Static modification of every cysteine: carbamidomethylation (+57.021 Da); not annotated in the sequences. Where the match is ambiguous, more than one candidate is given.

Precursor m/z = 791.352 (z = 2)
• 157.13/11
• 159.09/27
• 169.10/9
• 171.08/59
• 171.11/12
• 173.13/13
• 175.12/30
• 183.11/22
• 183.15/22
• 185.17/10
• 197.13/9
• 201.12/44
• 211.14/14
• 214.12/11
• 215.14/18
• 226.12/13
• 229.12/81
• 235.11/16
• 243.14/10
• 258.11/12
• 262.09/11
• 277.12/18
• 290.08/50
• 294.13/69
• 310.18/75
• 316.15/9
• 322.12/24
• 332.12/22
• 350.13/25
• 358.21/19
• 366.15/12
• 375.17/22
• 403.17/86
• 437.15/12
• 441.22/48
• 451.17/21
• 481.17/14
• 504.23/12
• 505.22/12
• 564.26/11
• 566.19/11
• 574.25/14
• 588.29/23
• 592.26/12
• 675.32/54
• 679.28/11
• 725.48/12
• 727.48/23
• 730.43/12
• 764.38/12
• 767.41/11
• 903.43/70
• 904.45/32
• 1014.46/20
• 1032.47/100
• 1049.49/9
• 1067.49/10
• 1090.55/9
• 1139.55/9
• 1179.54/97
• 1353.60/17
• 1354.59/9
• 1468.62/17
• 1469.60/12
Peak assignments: -
Top hit: no reliable match
Observed mass: 1580.689 Da

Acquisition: Sample species: Bombyx mori. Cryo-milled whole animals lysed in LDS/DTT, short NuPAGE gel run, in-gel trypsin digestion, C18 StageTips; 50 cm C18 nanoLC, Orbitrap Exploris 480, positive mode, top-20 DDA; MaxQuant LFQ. The sample: material: whole animal; time: pupa, day 3 post-pupation; stage: pupa. Proteolysis was carried out with trypsin. Acquisition: HCD on Orbitrap Exploris 480.